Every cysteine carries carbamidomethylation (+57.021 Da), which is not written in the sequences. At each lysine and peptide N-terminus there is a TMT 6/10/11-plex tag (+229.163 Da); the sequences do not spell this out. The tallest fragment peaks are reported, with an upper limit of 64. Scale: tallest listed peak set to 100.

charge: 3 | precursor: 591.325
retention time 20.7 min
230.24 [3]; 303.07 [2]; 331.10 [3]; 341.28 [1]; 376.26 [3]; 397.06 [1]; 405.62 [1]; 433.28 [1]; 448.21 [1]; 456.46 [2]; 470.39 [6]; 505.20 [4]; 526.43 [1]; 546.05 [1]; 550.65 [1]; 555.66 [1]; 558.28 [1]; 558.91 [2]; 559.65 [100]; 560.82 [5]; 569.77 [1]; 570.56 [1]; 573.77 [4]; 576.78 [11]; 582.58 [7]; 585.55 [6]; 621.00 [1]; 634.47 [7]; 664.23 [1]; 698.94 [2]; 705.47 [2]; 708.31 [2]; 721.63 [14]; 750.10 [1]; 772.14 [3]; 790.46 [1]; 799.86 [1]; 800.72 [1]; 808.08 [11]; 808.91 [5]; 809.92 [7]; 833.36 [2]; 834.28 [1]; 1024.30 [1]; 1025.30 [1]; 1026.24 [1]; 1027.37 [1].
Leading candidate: TPPREEQAEEK (99%)
PTMs: only the fixed ones
Formula: C70[13C]8H128N18[15N]2O26
Bonds covered: 4 of 10
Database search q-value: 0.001
Protein match: Phosphatase and actin regulator (Phactr2, Q91VK6)
Peak assignments: 331.10 = b(1); 376.26 = y(1); 470.39 = b(6) 2+; 505.20 = y(2); 585.55 = precursor-H2O 3+; 721.63 = y(10) 2+

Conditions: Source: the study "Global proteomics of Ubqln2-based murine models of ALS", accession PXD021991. Species listed for the study: Homo sapiens and Mus musculus. Sample conditions: material: hippocampus; tmt channels: Ubqln2 knockout and wild type littermates mixed; method: TMT10-plex SPS-MS3, Orbitrap Fusion; fraction: 6. Digestion of the proteins employed trypsin. Fragmentation used: CID. Fragment m/z values are accurate only to about 0.5.